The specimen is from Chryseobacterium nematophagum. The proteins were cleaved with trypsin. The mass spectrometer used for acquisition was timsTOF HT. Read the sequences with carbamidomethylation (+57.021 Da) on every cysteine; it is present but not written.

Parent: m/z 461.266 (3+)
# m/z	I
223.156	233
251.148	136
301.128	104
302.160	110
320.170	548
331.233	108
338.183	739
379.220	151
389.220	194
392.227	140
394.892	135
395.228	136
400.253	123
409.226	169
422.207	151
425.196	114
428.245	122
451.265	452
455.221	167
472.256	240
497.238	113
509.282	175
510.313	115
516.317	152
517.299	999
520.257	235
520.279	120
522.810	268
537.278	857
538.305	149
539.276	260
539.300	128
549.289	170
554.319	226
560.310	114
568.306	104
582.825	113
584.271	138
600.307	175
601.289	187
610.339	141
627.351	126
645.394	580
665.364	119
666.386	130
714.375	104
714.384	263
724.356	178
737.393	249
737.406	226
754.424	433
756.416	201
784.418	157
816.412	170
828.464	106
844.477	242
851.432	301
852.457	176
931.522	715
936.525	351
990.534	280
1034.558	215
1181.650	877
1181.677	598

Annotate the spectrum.
331.233 -> y3 | 517.299 -> y5 | 645.394 -> y6 | 844.477 -> y8 | 931.522 -> y9 | 522.810 -> y10++ | 1181.677 -> y11 | 338.183 -> b3 | 451.265 -> b4 | 538.305 -> b5 | 737.393 -> b7 | 582.825 -> b11++ | 756.416 -> y7-NH3 | 320.170 -> b3-H2O | 520.279 -> b5-H2O

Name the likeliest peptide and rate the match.
SIHISAQKGEIAK
Probability correct: 0.99

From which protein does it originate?
Uridine phosphorylase (deoD, A0A3M7TEY6), residues 2 to 14.